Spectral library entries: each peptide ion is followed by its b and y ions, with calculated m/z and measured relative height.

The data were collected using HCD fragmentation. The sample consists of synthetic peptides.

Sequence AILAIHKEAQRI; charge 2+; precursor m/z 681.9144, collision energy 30
185.128 31 b2
288.203 20 y2
298.213 46 b3
369.250 78 b4
441.251 55 y7^2
487.299 24 y4
497.793 29 y8^2
533.312 21 y9^2
589.854 60 y10^2
616.367 51 b11^2
744.436 46 y6
881.495 100 y7
994.579 49 y8

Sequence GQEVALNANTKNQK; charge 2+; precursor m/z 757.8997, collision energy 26
186.087 50 b2
315.130 88 b3
389.214 38 y3
414.198 38 b4
485.235 38 b5
551.304 12 y10^2
598.320 25 b6
600.838 50 y11^2
665.360 50 y12^2
732.400 25 y6
803.437 38 y7
917.480 75 y8
1030.564 62 y9
1101.601 100 y10
1200.670 25 y11

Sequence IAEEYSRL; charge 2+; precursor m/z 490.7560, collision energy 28
132.102 3 y1
185.128 47 b2
269.653 4 y4^2
288.203 4 y2
314.171 7 b3
375.235 16 y3
398.695 1 y6^2
425.209 4 b7^2
434.214 2 y7^2
443.214 3 b4
538.298 32 y4
667.341 38 y5
796.384 100 y6
849.410 5 b7
867.421 78 y7

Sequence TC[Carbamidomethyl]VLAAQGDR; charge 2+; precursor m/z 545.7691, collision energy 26
175.119 6 y1
262.086 80 b2
347.167 11 y3
361.154 53 b3
415.230 1 y8^2
474.238 12 b4
475.226 14 y4
495.245 9 y9^2
546.263 60 y5
616.312 3 b6
617.300 76 y6
730.384 100 y7
829.453 93 y8
989.483 2 y9

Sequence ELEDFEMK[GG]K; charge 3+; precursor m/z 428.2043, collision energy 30
147.113 31 y1
195.129 1 y2^2
243.134 15 b2
260.649 3 y3^2
372.177 1 b3
389.251 59 y2
398.705 14 y5^2
456.218 5 y6^2
487.203 6 b4
520.291 100 y3
520.740 2 y7^2
634.272 2 b5
649.334 63 y4
796.402 20 y5
911.429 8 y6

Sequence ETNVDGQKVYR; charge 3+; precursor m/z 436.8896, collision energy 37
175.119 53 y1
231.098 3 b2
283.176 12 y4^2
338.182 80 y2
347.206 2 y5^2
375.716 54 y6^2
433.230 51 y7^2
437.251 100 y3
482.764 14 y8^2
539.786 3 y9^2
565.346 59 y4
693.404 6 y5
750.426 33 y6
865.453 40 y7
964.521 5 y8

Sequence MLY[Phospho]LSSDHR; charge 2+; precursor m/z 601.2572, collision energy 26
175.119 3 y1
245.132 5 b2
312.178 11 y2
427.205 1 y3
479.195 6 y7^2
488.161 12 b3
514.237 3 y4
535.737 10 y8^2
601.246 100 b4
688.278 1 b5
714.353 8 y6
890.337 2 b7
957.383 15 y7
1070.467 3 y8

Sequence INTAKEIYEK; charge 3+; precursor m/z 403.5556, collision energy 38
147.113 100 y1
228.134 14 b2
276.155 53 y2
329.182 25 b3
400.219 3 b4
405.224 11 y6^2
439.219 84 y3
440.742 7 y7^2
491.266 4 y8^2
548.288 1 y9^2
552.303 33 y4
657.357 9 b6
681.345 34 y5
809.440 19 y6
880.477 14 y7
981.525 2 y8